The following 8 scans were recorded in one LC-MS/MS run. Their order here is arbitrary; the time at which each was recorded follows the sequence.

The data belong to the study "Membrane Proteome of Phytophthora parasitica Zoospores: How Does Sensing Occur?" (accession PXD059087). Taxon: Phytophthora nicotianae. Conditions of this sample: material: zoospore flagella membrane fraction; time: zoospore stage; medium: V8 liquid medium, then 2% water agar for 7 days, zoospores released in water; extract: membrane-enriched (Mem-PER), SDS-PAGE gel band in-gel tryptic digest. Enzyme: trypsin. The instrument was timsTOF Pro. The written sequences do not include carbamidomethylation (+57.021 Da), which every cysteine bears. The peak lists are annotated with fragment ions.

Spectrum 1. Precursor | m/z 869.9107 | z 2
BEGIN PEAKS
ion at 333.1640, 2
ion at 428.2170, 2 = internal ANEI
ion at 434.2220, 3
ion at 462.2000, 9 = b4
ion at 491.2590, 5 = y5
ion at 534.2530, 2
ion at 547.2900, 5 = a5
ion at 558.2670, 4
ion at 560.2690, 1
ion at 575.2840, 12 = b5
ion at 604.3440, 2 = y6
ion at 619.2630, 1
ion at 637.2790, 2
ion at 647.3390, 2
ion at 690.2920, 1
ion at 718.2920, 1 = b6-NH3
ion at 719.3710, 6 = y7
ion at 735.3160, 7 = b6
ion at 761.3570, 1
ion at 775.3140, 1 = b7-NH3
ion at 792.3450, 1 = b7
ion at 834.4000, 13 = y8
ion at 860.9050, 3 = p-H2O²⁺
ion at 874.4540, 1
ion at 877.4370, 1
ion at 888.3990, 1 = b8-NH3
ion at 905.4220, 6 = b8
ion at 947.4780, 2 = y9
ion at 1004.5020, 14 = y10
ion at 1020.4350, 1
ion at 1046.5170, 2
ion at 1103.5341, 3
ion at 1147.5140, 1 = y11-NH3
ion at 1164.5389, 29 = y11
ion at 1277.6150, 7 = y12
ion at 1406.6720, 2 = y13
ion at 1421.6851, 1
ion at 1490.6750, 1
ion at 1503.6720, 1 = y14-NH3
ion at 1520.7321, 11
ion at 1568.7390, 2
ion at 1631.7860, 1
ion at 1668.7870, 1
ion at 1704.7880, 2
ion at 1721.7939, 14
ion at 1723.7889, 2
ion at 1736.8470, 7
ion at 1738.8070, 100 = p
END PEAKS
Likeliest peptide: FANEICGIDDLGTTGR (almost certain, 99%)
Elution time: 29.5 minutes

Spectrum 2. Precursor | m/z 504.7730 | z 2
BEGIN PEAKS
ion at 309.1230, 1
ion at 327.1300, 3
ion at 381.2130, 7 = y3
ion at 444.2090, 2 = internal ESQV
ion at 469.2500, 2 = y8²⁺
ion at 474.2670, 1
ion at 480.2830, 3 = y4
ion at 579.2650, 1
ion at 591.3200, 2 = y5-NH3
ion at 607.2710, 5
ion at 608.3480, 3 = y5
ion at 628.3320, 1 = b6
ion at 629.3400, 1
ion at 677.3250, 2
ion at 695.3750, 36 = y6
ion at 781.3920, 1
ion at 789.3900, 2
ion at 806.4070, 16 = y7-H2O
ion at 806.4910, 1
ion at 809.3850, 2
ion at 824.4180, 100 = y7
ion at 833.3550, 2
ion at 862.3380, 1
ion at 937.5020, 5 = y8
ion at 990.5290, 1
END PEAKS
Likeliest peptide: AIESQVYAK (almost certain, 99%)
Elution time: 10.4 minutes

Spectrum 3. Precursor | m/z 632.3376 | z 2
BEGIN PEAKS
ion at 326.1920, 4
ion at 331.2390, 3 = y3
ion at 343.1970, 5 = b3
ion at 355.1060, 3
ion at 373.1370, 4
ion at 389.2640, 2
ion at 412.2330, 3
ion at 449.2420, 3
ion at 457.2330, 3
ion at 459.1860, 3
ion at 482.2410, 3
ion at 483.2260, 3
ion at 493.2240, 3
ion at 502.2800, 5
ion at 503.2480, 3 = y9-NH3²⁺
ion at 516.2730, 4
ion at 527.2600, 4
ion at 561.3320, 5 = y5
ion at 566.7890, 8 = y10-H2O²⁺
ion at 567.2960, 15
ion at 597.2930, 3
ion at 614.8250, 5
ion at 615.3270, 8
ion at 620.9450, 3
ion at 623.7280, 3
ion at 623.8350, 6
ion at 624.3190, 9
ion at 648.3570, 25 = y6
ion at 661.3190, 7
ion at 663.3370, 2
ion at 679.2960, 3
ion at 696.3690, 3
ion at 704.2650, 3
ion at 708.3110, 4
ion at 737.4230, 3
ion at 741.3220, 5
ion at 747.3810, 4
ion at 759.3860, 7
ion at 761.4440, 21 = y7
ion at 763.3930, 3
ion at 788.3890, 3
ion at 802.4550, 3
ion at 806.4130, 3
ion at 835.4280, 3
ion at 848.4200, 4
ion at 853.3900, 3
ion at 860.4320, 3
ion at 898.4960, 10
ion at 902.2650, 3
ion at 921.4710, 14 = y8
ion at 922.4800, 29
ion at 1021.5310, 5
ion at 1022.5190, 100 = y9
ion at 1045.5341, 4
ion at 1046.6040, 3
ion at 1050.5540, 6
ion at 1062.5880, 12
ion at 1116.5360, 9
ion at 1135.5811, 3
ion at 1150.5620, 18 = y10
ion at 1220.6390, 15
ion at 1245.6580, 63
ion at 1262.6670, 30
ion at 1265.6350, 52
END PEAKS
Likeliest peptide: LQTCISTELAK (almost certain, 99%)
Elution time: 20.5 minutes

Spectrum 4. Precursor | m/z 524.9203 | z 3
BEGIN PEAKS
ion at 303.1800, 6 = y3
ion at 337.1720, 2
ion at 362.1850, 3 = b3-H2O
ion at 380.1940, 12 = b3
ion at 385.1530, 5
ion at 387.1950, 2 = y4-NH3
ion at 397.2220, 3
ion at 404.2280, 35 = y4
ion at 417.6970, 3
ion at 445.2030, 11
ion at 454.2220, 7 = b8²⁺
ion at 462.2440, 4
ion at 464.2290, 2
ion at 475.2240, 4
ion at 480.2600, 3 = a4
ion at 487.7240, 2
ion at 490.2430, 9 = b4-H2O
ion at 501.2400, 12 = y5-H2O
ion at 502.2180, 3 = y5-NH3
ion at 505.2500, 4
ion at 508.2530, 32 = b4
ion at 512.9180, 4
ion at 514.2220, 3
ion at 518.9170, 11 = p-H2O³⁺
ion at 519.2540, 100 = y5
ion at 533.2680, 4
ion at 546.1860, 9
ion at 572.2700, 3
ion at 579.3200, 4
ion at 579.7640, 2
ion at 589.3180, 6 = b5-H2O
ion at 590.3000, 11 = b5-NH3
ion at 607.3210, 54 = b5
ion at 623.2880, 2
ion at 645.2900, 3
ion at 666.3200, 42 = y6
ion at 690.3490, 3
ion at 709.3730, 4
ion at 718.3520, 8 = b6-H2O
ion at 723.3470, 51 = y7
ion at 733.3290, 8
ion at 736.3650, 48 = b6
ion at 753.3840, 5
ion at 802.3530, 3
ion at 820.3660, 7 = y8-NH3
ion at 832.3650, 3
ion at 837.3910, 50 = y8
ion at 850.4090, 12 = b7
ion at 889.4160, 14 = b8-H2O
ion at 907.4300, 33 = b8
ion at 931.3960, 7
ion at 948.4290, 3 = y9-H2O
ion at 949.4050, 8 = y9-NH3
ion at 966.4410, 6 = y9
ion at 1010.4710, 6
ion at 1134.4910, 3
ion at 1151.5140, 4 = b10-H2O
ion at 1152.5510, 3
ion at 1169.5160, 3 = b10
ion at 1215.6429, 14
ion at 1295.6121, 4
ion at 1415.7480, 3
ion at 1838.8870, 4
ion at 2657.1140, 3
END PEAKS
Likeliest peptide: EHLQVENGFDTGAR (almost certain, 99%)
Elution time: 15.5 minutes

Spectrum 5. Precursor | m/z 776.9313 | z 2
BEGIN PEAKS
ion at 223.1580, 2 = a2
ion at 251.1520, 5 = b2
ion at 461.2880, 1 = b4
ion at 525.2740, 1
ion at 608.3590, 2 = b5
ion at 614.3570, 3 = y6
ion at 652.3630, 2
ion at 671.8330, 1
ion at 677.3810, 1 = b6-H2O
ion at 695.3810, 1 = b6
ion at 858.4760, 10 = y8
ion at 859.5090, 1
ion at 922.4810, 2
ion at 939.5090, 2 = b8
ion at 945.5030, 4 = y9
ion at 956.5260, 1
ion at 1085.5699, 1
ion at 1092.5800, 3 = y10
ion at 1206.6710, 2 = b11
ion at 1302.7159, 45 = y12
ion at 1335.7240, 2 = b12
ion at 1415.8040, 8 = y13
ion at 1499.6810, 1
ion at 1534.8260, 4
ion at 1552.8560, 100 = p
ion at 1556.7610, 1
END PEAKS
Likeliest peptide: HLPLFSPFPAVEAK (almost certain, 99%)
Elution time: 33.1 minutes

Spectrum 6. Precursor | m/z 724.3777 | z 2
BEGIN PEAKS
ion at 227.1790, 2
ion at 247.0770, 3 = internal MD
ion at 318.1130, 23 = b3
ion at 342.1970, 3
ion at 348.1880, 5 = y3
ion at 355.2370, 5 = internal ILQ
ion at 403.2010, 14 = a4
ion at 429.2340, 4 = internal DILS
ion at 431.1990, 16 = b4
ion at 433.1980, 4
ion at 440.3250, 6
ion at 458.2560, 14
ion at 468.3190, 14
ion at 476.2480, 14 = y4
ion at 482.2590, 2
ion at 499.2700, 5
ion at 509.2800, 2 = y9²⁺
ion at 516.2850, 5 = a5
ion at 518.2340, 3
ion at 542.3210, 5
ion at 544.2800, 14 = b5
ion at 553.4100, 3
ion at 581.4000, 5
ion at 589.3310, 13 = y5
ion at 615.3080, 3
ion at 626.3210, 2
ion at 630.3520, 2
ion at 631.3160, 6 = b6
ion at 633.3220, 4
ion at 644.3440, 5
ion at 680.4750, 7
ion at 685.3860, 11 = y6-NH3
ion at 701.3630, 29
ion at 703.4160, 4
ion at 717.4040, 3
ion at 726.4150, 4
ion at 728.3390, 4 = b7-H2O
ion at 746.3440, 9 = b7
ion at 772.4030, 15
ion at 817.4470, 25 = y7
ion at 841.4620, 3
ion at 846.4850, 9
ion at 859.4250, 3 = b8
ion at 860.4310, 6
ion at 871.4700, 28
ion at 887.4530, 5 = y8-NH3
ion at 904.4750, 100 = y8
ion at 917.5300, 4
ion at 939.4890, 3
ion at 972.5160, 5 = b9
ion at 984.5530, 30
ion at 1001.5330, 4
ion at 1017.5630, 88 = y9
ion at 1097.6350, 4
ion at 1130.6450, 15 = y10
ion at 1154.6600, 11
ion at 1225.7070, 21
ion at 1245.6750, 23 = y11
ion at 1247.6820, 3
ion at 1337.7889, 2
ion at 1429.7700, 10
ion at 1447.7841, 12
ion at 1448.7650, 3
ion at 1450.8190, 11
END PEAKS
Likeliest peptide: AMDILSDILQNSK (almost certain, 99%)
Elution time: 35.5 minutes

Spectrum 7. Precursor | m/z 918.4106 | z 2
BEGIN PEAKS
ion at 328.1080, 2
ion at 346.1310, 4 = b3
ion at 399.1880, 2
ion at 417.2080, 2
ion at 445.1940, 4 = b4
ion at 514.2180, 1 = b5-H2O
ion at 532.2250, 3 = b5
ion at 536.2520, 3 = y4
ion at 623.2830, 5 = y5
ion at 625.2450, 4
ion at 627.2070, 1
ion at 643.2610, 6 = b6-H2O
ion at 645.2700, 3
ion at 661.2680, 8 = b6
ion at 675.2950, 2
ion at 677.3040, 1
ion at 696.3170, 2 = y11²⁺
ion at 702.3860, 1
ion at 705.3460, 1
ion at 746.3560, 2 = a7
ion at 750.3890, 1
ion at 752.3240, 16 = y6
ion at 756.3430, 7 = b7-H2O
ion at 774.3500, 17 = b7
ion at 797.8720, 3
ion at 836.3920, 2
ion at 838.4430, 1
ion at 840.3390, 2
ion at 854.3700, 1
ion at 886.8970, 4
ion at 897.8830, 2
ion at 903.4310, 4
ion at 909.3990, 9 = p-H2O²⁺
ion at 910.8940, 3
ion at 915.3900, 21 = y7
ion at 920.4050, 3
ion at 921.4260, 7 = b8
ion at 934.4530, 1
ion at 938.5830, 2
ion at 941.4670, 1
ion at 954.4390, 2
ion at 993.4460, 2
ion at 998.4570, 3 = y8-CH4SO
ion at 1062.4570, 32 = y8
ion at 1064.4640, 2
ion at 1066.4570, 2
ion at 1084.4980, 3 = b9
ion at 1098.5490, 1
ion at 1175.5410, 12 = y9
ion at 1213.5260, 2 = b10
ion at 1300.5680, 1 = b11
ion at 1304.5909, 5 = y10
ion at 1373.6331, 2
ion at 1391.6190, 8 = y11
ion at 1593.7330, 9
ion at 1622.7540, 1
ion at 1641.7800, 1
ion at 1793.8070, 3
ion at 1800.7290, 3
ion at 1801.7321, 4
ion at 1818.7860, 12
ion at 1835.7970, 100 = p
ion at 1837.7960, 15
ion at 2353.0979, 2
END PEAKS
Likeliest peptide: ETDVSEIFYESDM[Oxidation]VR (almost certain, 99%)
Elution time: 31.7 minutes

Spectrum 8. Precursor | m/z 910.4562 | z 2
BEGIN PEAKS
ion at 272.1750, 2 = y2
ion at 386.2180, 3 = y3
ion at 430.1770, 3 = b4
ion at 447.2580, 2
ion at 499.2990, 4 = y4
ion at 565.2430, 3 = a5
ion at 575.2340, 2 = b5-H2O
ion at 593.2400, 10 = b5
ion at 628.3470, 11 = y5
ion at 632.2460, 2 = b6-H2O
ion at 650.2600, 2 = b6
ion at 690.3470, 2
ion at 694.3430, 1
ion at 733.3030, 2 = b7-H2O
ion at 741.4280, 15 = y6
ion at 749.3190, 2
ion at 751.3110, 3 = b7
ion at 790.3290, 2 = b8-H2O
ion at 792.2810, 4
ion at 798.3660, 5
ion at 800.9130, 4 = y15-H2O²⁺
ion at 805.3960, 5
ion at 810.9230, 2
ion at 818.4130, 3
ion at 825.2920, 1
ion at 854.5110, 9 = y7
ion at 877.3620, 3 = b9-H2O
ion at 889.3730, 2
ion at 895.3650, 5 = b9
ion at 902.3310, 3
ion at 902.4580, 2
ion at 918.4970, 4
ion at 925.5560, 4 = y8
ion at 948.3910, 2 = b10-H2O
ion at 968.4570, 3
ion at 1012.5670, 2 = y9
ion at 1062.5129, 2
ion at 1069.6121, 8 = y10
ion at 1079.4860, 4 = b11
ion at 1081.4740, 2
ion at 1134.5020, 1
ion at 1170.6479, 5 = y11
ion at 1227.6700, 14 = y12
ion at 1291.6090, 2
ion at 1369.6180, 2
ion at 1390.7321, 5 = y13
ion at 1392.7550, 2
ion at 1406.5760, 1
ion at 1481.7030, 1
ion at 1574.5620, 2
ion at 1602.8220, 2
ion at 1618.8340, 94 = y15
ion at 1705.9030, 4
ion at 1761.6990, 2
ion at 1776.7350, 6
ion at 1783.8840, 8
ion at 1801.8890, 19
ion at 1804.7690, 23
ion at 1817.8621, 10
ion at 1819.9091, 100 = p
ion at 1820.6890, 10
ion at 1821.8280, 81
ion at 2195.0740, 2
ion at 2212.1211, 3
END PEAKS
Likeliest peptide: NSPMYGTGSAILELNPR (almost certain, 99%)
Elution time: 31.5 minutes